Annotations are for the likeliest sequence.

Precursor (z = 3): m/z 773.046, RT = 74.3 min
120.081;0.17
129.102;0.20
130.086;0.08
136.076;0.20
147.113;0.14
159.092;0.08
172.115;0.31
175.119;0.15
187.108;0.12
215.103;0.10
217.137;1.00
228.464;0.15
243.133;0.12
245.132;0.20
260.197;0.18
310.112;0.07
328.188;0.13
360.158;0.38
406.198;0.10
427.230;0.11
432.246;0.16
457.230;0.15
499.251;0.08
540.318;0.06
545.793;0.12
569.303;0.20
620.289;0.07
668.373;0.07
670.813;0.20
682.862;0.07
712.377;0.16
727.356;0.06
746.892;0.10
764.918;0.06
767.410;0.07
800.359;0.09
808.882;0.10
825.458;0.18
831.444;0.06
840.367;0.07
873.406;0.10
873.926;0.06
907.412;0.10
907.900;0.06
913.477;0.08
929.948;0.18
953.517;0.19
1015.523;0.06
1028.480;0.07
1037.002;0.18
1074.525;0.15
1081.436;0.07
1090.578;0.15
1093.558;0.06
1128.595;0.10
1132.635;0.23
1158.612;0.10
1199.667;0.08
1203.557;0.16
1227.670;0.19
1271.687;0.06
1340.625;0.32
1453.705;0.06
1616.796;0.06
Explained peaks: 147.113: y1 | 260.197: y2 | 432.246: y4 | 569.303: y5 | 668.373: y6 | 831.444: y7 | 1074.525: y9 | 1203.557: y10 | 1340.625: y11 | 670.813: y11²⁺ | 1453.705: y12 | 727.356: y12²⁺ | 808.882: y13²⁺ | 873.406: y14²⁺ | 929.948: y15²⁺ | 1037.002: y17²⁺ | 1093.558: y18²⁺ | 245.132: b2 | 360.158: b3 | 129.102: y1-H2O | 130.086: y1-NH3 | 1028.480: y17-NH3²⁺ | 217.137: a2 | 187.108: DV-CO internal | 215.103: DV internal | 243.133: LE internal | 310.112: HGD internal | 328.188: LDV internal | 406.198: LEY internal | 457.230: DVLE internal | 136.076: Imm-Y
Ranking: {"MLDVLEYIHENEYVHGDIK": "99%"}
Calculated monoisotopic mass: 2316.1096 Da | Explained intensity: 59% | Bonds covered: 16 of 18 | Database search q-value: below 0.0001 | Protein match: Serine/threonine-protein kinase VRK2 (VRK2, Q86Y07) | Location: 150-168 | Taxon: Homo sapiens | Order not shown by the fragments: N11-E12, G16-D17
Looks chimeric with: LDRQTQATTLVHQIFGGYLR/3 at m/z 773.09, with 175.119: y1 | 712.377: y6 | 825.458: y7 | 953.517: y8 | 1090.578: y9 | 1128.595: b10 | 1227.670: b11

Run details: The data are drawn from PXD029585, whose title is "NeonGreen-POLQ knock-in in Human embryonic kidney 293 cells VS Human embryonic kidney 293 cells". Sample organism: Homo sapiens. Protein cleavage by trypsin. Tandem mass spectra were obtained on Orbitrap Exploris 480 by means of HCD fragmentation.